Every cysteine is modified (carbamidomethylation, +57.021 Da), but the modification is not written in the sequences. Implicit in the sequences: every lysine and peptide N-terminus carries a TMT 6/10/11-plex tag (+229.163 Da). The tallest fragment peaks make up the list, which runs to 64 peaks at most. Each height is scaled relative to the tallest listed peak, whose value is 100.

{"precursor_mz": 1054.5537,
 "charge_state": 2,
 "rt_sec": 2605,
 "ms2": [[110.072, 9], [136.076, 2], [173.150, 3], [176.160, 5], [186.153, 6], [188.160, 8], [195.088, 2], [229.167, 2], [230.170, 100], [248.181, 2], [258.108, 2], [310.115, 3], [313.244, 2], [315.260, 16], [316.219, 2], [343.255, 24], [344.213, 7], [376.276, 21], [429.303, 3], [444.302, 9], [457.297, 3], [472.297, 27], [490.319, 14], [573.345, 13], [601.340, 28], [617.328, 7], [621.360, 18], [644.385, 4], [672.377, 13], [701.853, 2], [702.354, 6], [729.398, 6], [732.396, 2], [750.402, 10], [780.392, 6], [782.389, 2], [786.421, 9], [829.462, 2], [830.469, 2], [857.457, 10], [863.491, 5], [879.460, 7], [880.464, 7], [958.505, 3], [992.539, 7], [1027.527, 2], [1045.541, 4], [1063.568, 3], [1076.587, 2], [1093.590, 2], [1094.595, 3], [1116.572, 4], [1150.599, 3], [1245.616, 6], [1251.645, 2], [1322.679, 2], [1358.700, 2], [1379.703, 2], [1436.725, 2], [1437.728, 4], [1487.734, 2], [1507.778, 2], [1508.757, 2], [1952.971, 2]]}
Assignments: 376.276 (y1) | 490.319 (y2) | 621.360 (y3) | 750.402 (y4) | 863.491 (y5) | 1063.568 (y7) | 1150.599 (y8) | 1251.645 (y9) | 1322.679 (y10) | 1379.703 (y11) | 1436.725 (y12) | 343.255 (b1) | 472.297 (b2) | 601.340 (b3) | 672.377 (b4) | 729.398 (b5) | 786.421 (b6) | 857.457 (b7) | 958.505 (b8) | 1045.541 (b9) | 1116.572 (b10) | 1245.616 (b11) | 1358.700 (b12) | 1487.734 (b13) | 732.396 (y4-H2O) | 1027.527 (b9-H2O) | 315.260 (a1) | 444.302 (a2) | 573.345 (a3) | 644.385 (a4) | 829.462 (a7) | 258.108 (internal EAG) | 230.170 (intact tag) | 830.469 (a7+i)
Best match: LEEAGGATSAQ(deam)IEMNK
Est. probability: 0.99
Theoretical neutral mass: 2107.0873 Da
Mass error: +2.6 ppm
Intensity explained: 76%
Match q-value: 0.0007
Neutral mass: 2107.093 Da
Residues the ladder does not order: none

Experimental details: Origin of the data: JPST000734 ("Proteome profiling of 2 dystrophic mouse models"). Sample species: Mus musculus. Sample details: strain: C57BL/6 background; material: tibialis anterior muscle; health: mixed: healthy and Duchenne muscular dystrophy models; time: 80 weeks of age; multiplexed genotypes: wild type, mdx, mdx52 (3 mice each); fraction: IEF fraction 23. The digestion used trypsin. The measurements used Q Exactive as the mass spectrometer and HCD for fragmentation.